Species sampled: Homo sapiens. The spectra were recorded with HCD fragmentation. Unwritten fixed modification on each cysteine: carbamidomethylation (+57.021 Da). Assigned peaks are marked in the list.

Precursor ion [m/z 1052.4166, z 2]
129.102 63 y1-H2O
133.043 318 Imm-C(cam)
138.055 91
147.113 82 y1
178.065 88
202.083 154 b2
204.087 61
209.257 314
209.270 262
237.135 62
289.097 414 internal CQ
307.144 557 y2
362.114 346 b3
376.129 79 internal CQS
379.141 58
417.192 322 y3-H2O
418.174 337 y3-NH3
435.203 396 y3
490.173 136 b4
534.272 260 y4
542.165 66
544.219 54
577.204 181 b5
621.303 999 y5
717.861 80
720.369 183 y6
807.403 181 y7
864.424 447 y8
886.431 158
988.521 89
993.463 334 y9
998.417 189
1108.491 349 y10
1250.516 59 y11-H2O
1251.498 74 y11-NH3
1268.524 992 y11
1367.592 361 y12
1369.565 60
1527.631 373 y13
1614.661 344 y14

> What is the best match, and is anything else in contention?
#1 SNCQSCVCDEGSVSVQCK (high, 99%)

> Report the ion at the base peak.
At m/z 621.303 the ion is y5, which denotes the last 5 residues (SVQCK), charge 1+.